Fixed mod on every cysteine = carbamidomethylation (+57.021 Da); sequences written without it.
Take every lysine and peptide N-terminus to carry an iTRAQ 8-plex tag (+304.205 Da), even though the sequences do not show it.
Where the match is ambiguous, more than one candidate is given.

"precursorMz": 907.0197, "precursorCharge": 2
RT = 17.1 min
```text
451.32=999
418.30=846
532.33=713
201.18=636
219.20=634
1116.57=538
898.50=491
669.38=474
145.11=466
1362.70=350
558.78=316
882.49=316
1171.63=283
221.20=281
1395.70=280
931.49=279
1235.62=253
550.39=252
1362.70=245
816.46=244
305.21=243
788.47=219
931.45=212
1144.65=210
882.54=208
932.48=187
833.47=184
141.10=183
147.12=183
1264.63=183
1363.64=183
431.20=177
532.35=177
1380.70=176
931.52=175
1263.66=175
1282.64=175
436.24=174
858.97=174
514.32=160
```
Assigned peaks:
y(1) +K 451.32
y(2) +V 550.39
y(5) +GQF 882.54
y(7) +FD 1144.65
b(1) +L 418.30
b(2) +N 532.33
b(4) +HF 816.46
b(5) +D 931.49
b(7) +GQ 1116.57
b(7)++ 558.78
b(8) +F 1263.66
b(9) +V 1362.70
b(2)-H2O 514.32
a(4) 788.47
parent-NH3++ 898.50
cleaved tag 305.21
Candidates, best first:
- LNHFDGQFVK [0.99]
Modifications: only the fixed ones
Elemental formula: C70[13C]14H129N21[15N]2O21
Matched intensity: 49%
Backbone bonds with an ion: 8 of 9
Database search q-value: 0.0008

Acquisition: Source organism: Arachis hypogaea. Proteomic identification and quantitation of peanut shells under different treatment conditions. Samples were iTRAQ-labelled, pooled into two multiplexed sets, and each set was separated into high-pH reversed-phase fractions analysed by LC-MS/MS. Sample details: run type: fraction series; material: shell; extract: high-pH reversed-phase peptide fraction; itraq channels: mixed treatment conditions. enzyme=trypsin. Spectra from TripleTOF 5600.